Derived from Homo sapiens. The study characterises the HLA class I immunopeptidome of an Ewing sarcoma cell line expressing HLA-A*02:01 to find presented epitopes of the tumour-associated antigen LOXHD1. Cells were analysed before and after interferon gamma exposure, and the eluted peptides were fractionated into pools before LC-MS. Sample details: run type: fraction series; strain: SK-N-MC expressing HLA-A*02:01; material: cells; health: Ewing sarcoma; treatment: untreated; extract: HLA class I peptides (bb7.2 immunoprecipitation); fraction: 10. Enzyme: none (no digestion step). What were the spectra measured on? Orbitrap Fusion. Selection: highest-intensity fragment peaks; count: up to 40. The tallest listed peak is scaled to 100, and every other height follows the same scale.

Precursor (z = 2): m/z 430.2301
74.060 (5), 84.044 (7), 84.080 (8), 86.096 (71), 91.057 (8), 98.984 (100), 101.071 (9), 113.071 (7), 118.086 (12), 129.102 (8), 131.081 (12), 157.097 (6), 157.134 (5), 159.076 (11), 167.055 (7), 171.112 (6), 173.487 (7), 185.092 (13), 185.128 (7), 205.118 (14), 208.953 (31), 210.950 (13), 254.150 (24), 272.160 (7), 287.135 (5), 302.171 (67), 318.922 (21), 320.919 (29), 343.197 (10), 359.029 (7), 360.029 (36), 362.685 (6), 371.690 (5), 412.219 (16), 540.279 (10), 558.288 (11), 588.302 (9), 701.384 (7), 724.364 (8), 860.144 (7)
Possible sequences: {"GTIASQPSV": 0.99}
Molecular formula: C36H62N10O14; Precursor error: +1.1 ppm; Intensity explained: 53%; Bonds covered: 6 of 8; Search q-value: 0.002; Species: Homo sapiens; Precursor neutral mass: 858.446 Da
Fragment assignments: 74.06 imm T, 84.04 imm Q-NH3, 86.10 imm L/I, 101.07 imm Q, 118.09 y1, 131.08 a2, 157.10 int(PS-CO), 157.13 int(IA-CO), 159.08 b2, 185.09 int(PS), 185.13 int(IA), 205.12 y2, 254.15 b3-H2O, 272.16 b3, 287.14 int(ASQ), 302.17 y3, 343.20 b4, 412.22 b5-H2O, 540.28 b6-H2O, 558.29 b6, 588.30 y6, 701.38 y7, 724.36 b8-H2O